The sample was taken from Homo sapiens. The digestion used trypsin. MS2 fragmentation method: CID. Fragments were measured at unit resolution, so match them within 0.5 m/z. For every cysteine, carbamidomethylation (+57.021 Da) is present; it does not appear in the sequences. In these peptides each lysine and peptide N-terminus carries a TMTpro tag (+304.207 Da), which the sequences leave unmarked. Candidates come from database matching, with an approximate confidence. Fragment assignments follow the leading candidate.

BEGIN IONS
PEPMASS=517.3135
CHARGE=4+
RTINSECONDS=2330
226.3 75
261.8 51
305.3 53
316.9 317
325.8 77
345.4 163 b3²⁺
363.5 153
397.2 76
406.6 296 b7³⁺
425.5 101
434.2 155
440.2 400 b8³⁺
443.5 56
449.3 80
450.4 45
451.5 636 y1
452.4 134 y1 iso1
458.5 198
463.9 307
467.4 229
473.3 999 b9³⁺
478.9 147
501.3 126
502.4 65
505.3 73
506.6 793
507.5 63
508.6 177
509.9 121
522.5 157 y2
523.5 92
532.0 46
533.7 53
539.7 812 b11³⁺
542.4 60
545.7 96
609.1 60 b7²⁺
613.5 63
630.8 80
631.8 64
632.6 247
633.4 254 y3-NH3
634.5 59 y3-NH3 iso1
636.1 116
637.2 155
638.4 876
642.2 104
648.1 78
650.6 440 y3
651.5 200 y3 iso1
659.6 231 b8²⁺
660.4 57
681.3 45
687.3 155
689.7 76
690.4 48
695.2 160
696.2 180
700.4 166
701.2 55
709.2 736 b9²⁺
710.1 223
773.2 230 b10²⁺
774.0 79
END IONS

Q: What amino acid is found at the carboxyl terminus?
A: K, lysine.

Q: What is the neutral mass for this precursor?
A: The value is 2065.225 Da, the product of (m/z − 1.00728) and 4.

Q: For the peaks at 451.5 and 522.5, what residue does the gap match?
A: A difference of 71.0 is observed; it matches alanine (A), residue mass 71.0.

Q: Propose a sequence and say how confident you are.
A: RLDRLEETVQAK (95%)

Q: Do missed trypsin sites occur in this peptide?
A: Missed after R1 and R4; count 2.

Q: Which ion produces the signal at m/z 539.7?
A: m/z 539.7 is b11³⁺: the first 11 residues (RLDRLEETVQA), charge 3+.

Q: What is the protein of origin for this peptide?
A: Coronin-1A (CORO1A, P31146), residues 450 to 461.